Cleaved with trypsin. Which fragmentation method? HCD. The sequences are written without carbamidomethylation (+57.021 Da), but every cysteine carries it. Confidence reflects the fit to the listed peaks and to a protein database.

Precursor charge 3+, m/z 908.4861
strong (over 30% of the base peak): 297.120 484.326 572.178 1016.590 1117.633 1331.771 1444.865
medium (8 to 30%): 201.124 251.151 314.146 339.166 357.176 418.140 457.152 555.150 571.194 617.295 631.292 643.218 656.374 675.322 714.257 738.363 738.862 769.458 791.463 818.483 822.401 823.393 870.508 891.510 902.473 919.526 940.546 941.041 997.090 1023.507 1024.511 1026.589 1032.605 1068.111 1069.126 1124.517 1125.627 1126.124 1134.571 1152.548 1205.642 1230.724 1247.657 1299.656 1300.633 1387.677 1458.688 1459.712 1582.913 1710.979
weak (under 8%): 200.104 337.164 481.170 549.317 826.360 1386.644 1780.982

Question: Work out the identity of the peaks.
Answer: 818.483 = y7, 919.526 = y8, 1016.590 = y9, 1117.633 = y10, 1230.724 = y11, 1331.771 = y12, 1444.865 = y13, 791.463 = y14++, 1780.982 = y17, 940.546 = y18++, 997.090 = y19++, 1032.605 = y20++, 1068.111 = y21++, 1125.627 = y22++, 1205.642 = y23++, 314.146 = b3, 1024.511 = b21++, 297.120 = b3-NH3, 457.152 = b4-NH3, 571.194 = b5-H2O, 572.178 = b5-NH3, 643.218 = b6-NH3, 714.257 = b7-NH3, 826.360 = b8-H2O, 1124.517 = b12-H2O, 631.292 = b13-H2O++, 738.363 = b15-H2O++, 738.862 = b15-NH3++, 902.473 = p-H2O+++, 200.104 = int. AGA, 251.151 = int. HL, 337.164 = int. AGAH, 418.140 = int. CDAA, 941.041 = y18++ 13C, 1126.124 = y22++ 13C

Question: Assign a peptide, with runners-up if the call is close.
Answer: QGQCDAAIVAGAHLTLTPTAALQFLR [secure]

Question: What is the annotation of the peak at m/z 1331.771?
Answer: m/z 1331.771: y12, the last 12 residues (TLTPTAALQFLR), charge 1+.

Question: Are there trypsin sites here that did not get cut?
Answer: No site was missed.

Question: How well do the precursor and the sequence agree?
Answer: A theoretical m/z of 908.4814 puts the error at +5.1 ppm.

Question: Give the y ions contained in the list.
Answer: y7, y8, y9, y10, y11, y12, y13, y14, y17, y18, y19, y20, y21, y22 and y23.